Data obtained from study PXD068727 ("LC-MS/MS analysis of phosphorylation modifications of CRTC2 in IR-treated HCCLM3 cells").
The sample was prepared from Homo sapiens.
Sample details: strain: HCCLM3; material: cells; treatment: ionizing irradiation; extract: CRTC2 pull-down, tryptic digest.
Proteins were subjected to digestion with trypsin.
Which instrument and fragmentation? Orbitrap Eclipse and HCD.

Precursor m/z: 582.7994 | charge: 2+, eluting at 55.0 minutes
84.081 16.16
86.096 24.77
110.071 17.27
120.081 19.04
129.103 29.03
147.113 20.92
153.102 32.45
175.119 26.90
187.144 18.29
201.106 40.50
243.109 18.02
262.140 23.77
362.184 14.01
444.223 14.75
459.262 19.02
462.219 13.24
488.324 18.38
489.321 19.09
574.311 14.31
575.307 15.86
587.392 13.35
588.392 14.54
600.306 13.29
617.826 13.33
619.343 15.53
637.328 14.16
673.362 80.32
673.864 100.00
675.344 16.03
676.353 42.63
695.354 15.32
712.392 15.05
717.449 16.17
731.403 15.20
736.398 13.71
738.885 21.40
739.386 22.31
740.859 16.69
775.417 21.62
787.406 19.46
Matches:
  AGNFVTLEEGK	99%
Elemental formula: C51H81N13O18 | Intensity explained: 24% | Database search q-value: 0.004 | Source protein: Nicotinamide phosphoribosyltransferase (NAMPT, P43490) | Position in protein: 437-447 | Neutral mass: 1163.584 Da | Order taken from the database: A1-N3, E8-G10
Assignments: 676.35 (y6) | 129.10 (y1-H2O) | 86.10 (imm(L/I)) | 775.42 (y7) | 147.11 (y1) | 120.08 (imm(F)) | 243.11 (b3) | 84.08 (imm(K-NH3)) | 575.31 (y5) | 462.22 (y4)